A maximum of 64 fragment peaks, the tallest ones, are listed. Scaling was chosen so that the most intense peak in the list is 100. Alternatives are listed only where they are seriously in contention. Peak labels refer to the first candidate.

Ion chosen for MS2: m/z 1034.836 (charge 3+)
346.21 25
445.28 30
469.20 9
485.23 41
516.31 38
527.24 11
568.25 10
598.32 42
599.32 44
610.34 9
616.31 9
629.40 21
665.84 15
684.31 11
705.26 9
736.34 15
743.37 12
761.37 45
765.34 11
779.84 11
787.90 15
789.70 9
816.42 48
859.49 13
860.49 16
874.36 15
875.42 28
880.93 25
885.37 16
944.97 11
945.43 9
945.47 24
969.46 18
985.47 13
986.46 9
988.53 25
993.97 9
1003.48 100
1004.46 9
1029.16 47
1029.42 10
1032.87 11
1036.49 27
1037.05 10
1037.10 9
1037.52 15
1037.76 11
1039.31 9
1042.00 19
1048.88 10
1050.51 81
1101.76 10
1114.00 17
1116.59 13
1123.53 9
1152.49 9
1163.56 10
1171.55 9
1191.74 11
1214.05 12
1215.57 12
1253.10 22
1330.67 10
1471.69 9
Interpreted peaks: 1003.48: b8; 1029.16: parent-NH3+++; 761.37: b6; 598.32: b5; 485.23: b4; 516.31: y5; 445.28: y4; 875.42: b7; 988.53: y9; 346.21: y3; 945.47: y17++ M+1; 1253.10: y22++; 629.40: y6; 1114.00: b19-NH3++; 985.47: b8-H2O; 859.49: y8; 743.37: b6-H2O; 944.97: y17++; 1471.69: b12; 469.20: int PNQE; 986.46: b8-NH3
Match: NQLEIYNQPNQEGPFDVKETEIAVQAK
Conf.: very high
Also possible: none close
Mods: none
Chemical formula: C136H212N36O47
Calculated monoisotopic mass: 3101.5306 Da
Explained intensity: 47%
Bonds covered: 13 of 26
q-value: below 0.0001
Source protein: Dystrophin (DMD, P11532)
Residues whose order the peaks leave open: N1-E4, P9-N10, Q11-E12, G13-K18, T20-E21, Q25-K27

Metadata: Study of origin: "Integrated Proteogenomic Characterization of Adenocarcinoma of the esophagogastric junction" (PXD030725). organism=Homo sapiens. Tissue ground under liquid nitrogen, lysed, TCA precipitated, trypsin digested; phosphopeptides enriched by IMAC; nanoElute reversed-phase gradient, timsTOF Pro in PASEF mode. Conditions of this sample: material: esophagogastric junction tissue. Proteins were proteolysed with trypsin.